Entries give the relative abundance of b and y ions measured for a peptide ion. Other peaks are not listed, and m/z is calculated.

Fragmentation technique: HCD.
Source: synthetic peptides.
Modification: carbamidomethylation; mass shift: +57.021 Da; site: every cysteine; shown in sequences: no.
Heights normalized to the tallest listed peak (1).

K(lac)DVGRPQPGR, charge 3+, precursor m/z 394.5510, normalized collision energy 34
175.119;0.59(y1)  229.130;0.02(y4^2+)  232.140;0.03(y2)  277.656;0.09(y5^2+)  316.150;0.08(b2)  329.193;0.21(y3)  355.706;0.02(y6^2+)  384.217;0.22(y7^2+)  415.219;0.02(b3)  433.751;1.00(y8^2+)
457.252;0.02(y4)  491.265;0.90(y9^2+)  554.305;0.51(y5)  710.406;0.03(y6)

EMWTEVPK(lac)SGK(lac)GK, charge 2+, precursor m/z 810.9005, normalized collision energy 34
147.113;0.03(y1)  204.134;0.04(y2)  261.090;0.07(b2)  404.250;0.04(y3)  423.240;0.06(y7^2+)  447.170;0.04(b3)  461.272;0.08(y4)  472.774;0.01(y8^2+)  548.217;0.03(b4)  548.304;0.21(y5)
677.260;0.02(b5)  748.420;0.06(y6)  776.328;0.01(b6)  845.473;1.00(y7)  944.541;0.20(y8)  1073.584;0.10(y9)  1174.631;0.15(y10)  1360.711;0.02(y11)

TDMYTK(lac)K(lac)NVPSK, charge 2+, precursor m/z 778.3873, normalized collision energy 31
147.113;0.26(y1)  217.082;0.45(b2)  234.145;0.17(y2)  331.198;1.00(y3)  348.122;0.26(b3)  430.266;0.05(y4)  511.186;0.07(b4)  523.298;0.04(y8^2+)  544.309;0.08(y5)  612.233;0.01(b5)
744.425;0.12(y6)  944.541;0.24(y7)  1012.466;0.03(b7)  1045.589;0.34(y8)  1126.509;0.04(b8)  1208.652;0.14(y9)  1225.577;0.07(b9)  1339.693;0.03(y10)

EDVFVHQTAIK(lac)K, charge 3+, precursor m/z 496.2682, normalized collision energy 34
147.113;0.20(y1)  245.077;0.18(b2)  344.145;0.01(b3)  347.229;0.61(y2)  449.261;1.00(y7^2+)  460.313;0.21(y3)  498.795;0.26(y8^2+)  531.350;0.18(y4)  572.330;0.27(y9^2+)  621.864;0.06(y10^2+)
632.398;0.32(y5)  679.377;0.03(y11^2+)  760.456;0.37(y6)  897.515;0.30(y7)  996.584;0.05(y8)  1143.652;0.02(y9)

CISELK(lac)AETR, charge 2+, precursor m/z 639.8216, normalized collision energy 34
175.119;0.10(y1)  276.167;0.10(y2)  395.227;0.02(y6^2+)  405.209;0.04(y3)  476.246;0.13(y4)  676.362;0.18(y5)  789.446;0.19(y6)  918.489;0.14(y7)  1005.521;1.00(y8)  1118.605;0.04(y9)

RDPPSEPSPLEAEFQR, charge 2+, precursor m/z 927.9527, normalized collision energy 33
175.119;0.11(y1)  272.135;1.00(b2)  303.178;0.01(y2)  369.188;0.01(b3)  450.246;0.10(y3)  495.256;0.01(y8^2+)  538.772;0.01(y9^2+)  553.273;0.01(b5)  603.293;0.01(b11^2+)  638.812;0.02(b12^2+)
650.326;0.11(y5)  682.315;0.16(b6)  703.333;0.02(b13^2+)  779.368;0.01(y6)  792.389;0.11(y14^2+)  866.400;0.04(b8)  989.505;0.03(y8)  1076.537;0.03(y9)  1173.590;0.25(y10)  1205.580;0.08(b11)
1276.617;0.02(b12)  1302.632;0.01(y11)  1389.664;0.04(y12)  1405.659;0.09(b13)  1486.717;0.03(y13)  1552.728;0.03(b14)  1583.770;0.79(y14)  1680.786;0.03(b15)  1698.797;0.03(y15)

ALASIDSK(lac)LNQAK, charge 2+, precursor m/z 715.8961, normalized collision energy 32
147.113;0.15(y1)  185.128;1.00(b2)  218.150;0.20(y2)  256.166;0.27(b3)  343.198;0.25(b4)  346.208;0.09(y3)  387.229;0.01(y6^2+)  430.745;0.01(y7^2+)  460.251;0.27(y4)  488.259;0.01(y8^2+)
543.295;0.02(b10^2+)  544.801;0.01(y9^2+)  571.309;0.02(b6)  573.336;0.25(y5)  588.317;0.01(y10^2+)  623.836;0.01(y11^2+)  658.341;0.02(b7)  773.452;0.13(y6)  858.457;0.01(b8)  860.484;0.30(y7)
971.541;0.03(b9)  975.511;0.78(y8)  1085.584;0.01(b10)  1088.595;0.19(y9)  1175.627;0.33(y10)  1213.642;0.01(b11)  1246.664;0.31(y11)

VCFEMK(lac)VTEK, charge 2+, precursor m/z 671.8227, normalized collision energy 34
147.113;0.55(y1)  377.203;0.51(y3)  476.271;0.34(y4)  676.388;0.40(y5)  807.428;0.51(y6)  936.471;0.64(y7)  1083.539;1.00(y8)

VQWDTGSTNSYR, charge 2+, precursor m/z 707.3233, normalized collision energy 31
175.119;0.64(y1)  228.134;1.00(b2)  338.182;0.04(y2)  414.214;0.03(b3)  425.214;0.09(y3)  443.207;0.02(y8^2+)  539.257;0.01(y4)  640.305;0.15(y5)  727.337;0.33(y6)  784.358;0.29(y7)
885.406;0.33(y8)  1000.433;0.27(y9)  1186.512;0.17(y10)

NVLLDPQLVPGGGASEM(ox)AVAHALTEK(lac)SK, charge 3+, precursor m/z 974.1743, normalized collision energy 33
147.113;0.03(y1)  214.119;0.63(b2)  234.145;0.04(y2)  327.203;0.57(b3)  434.261;0.10(y3)  440.287;0.06(b4)  493.269;0.01(y8^2+)  528.788;0.01(y9^2+)  555.314;0.06(b5)  563.304;0.06(y4)
578.322;0.01(y10^2+)  664.351;0.11(y5)  687.358;0.01(y12^2+)  777.435;0.08(y6)  780.425;0.02(b7)  795.396;0.02(y14^2+)  830.914;0.01(y15^2+)  848.472;0.12(y7)  859.425;0.01(y16^2+)  887.936;0.04(y17^2+)
893.509;0.04(b8)  916.446;0.05(y18^2+)  964.973;1.00(y19^2+)  985.531;0.15(y8)  992.578;0.05(b9)  1014.507;0.14(y20^2+)  1056.568;0.20(y9)  1071.049;0.03(y21^2+)  1135.078;0.01(y22^2+)  1155.637;0.06(y10)
1183.605;0.16(y23^2+)  1226.674;0.05(y11)  1241.118;0.01(y24^2+)  1373.709;0.03(y12)  1502.752;0.01(y13)  1589.784;0.03(y14)  1660.821;0.01(y15)  1717.843;0.01(y16)  1774.864;0.01(y17)  1831.885;0.02(y18)
1864.947;0.20(b19)  1928.938;0.24(y19)

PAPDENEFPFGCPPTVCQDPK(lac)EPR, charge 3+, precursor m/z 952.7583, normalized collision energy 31
169.097;0.13(b2)  175.119;0.99(y1)  266.150;0.06(b3)  272.172;1.00(y2)  349.695;0.11(y5^2+)  401.214;0.20(y3)  510.219;0.02(b5)  698.383;0.86(y5)  753.305;0.05(b7)  813.410;0.08(y6)
828.379;0.21(y13^2+)  900.373;0.14(b8)  941.469;0.19(y7)  997.426;0.03(b9)  1296.062;0.10(y21^2+)  1398.668;0.04(y11)

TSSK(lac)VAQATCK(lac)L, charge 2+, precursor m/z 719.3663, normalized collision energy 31
132.102;0.11(y1)  189.087;0.10(b2)  276.119;0.01(b3)  323.674;0.01(b6^2+)  332.218;1.00(y2)  396.700;0.01(y6^2+)  423.222;0.09(b8^2+)  476.235;0.30(b4)  492.249;0.01(y3)  575.304;0.39(b5)
581.810;0.02(y9^2+)  646.341;0.21(b6)  653.819;0.03(b11^2+)  668.842;0.01(y11^2+)  774.399;0.29(b7)  792.392;0.01(y6)  845.436;0.26(b8)  946.484;0.08(b9)  1106.515;0.03(b10)

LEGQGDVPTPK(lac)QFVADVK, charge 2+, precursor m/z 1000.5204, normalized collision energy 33
147.113;0.08(y1)  243.134;0.15(b2)  246.181;0.08(y2)  300.155;0.05(b3)  361.208;0.05(y3)  428.214;0.04(b4)  432.245;0.08(y4)  485.235;0.02(b5)  531.314;0.05(y5)  552.308;0.07(y9^2+)
600.262;0.10(b6)  651.359;0.03(y11^2+)  678.382;0.11(y6)  699.331;0.06(b7)  700.893;0.02(y12^2+)  806.441;0.08(y7)  897.431;0.02(b9)  927.468;0.01(b17^2+)  1006.557;0.02(y8)  1103.609;0.44(y9)
1204.657;0.06(y10)  1301.710;1.00(y11)  1400.778;0.09(y12)  1515.805;0.03(y13)  1572.827;0.07(y14)  1757.907;0.01(y16)